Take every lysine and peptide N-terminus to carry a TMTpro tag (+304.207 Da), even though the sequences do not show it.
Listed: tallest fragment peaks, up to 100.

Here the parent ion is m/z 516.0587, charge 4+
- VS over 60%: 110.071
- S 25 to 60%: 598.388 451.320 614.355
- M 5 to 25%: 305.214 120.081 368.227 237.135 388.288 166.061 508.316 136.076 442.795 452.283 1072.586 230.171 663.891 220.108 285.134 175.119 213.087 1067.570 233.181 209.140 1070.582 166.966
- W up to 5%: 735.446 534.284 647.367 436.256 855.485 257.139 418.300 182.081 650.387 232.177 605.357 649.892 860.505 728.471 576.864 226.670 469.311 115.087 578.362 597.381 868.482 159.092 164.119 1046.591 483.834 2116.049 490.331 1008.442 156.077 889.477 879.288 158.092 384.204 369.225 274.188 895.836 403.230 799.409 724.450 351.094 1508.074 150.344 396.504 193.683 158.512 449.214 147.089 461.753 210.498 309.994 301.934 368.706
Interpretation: FKMPDVHFK
Estimated confidence: firm
PTMs: only the fixed ones | Formula: C79[13C]21H156N16[15N]6O21S | Calculated mass: 2060.2063 Da | Mass error: -0.3 ppm | Explained intensity: 63% | Taxon: Homo sapiens
Labelled peaks:
m/z 110.071: immonium H
m/z 598.388: y2
m/z 451.320: y1
m/z 614.355: b5^2
m/z 305.214: whole tag
m/z 120.081: immonium F
m/z 368.227: y3^2
m/z 237.135: VH internal
m/z 508.316: b3^2
m/z 442.795: b2^2
m/z 452.283: b1
m/z 663.891: b6^2
m/z 285.134: HF internal
m/z 213.087: PD internal
m/z 209.140: VH-CO internal
m/z 735.446: y3
m/z 257.139: HF-CO internal
m/z 1046.591: y6
m/z 384.204: VHF internal
m/z 449.214: PDVH internal

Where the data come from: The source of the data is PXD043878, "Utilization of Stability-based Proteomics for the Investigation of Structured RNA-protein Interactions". The sample was sourced from Homo sapiens. Conditions of this sample: strain: LNCaP; material: nuclear lysate. Protease used: trypsin. Which instrument and fragmentation? Orbitrap Exploris 480 and HCD.